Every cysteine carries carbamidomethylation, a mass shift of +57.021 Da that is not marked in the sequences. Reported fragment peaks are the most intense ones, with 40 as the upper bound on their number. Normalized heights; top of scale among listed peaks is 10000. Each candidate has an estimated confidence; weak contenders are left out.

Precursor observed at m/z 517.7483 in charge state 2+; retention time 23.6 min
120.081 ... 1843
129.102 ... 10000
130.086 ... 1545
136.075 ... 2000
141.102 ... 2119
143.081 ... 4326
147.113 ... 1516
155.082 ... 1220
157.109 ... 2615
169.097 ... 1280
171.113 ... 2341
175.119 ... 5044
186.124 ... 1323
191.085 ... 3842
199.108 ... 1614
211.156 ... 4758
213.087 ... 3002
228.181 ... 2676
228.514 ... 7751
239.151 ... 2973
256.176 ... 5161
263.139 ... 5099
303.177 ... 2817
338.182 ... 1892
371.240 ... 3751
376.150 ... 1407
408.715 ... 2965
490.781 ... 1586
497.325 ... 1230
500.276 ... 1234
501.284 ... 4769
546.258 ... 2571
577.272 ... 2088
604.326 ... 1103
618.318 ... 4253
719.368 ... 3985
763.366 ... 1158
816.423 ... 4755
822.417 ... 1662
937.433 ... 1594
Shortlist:
1. PDYLGADQR - firm
Monoisotopic mass: 1033.4829 Da
Precursor error: -0.8 ppm
Share of listed intensity explained: 19%
Backbone bonds with an ion: 6 of 8
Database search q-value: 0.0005
Neutral mass: 1033.482 Da
Assignments: 175.119 (y1); 303.177 (y2); 822.417 (y7); 937.433 (y8); 213.087 (b2); 376.150 (b3); 546.258 (b5); 157.109 (y1-H2O); 136.075 (imm. Y)

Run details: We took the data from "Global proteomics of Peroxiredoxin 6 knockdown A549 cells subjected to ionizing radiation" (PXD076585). The material is from Homo sapiens. Experimental condition: strain: A549; material: cells. Digested with trypsin. Acquisition: HCD on Orbitrap Exploris 480.